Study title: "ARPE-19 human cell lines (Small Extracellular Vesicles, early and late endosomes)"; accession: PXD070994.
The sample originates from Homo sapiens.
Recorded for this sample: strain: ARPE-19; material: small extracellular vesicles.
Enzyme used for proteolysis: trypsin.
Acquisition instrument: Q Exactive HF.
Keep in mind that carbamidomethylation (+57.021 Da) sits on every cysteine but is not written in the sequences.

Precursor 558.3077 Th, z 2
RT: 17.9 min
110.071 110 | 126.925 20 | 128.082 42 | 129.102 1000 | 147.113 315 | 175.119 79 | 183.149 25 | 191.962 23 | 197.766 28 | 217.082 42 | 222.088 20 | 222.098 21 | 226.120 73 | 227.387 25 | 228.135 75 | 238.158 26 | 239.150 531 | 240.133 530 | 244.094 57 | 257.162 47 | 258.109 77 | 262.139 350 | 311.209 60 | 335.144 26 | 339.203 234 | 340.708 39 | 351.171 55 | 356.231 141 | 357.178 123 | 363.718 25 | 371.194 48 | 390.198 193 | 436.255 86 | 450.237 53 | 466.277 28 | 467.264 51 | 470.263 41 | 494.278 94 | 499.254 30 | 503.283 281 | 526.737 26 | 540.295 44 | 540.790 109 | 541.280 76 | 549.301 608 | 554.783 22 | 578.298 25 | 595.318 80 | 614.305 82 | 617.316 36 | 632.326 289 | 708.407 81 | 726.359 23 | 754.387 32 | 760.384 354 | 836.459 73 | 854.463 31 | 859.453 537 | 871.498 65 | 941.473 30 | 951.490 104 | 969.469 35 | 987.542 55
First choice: QKVQELQDK - high
Mods: none | Formula: C47H82N14O17 | Error: +2.3 ppm | Cleavages seen: 8 of 8 | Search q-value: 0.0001 | From protein: Apolipoprotein A-I (APOA1, P15497) | Protein positions: 155-163 | Taxon: Bos taurus | Precursor neutral mass: 1114.601 Da | Order not shown by the fragments: none
Ion assignments:
| m/z | ion |
|---|---|
| 129.102 | y1-H2O |
| 147.113 | y1 |
| 228.135 | int VQ |
| 239.150 | b2-H2O |
| 240.133 | b2-NH3 |
| 244.094 | int QD |
| 257.162 | b2 |
| 258.109 | int QE |
| 262.139 | y2 |
| 339.203 | b3-NH3 |
| 356.231 | b3 |
| 357.178 | int VQE |
| 371.194 | int QEL |
| 390.198 | y3 |
| 466.277 | b4-H2O |
| 467.264 | b4-NH3 |
| 470.263 | int VQEL |
| 494.278 | y8 2+ |
| 499.254 | int QELQ |
| 503.283 | y4 |
| 549.301 | prec-H2O 2+ |
| 595.318 | b5-H2O |
| 632.326 | y5 |
| 708.407 | b6-H2O |
| 760.384 | y6 |
| 836.459 | b7-H2O |
| 859.453 | y7 |
| 951.490 | b8-H2O |
| 987.542 | y8 |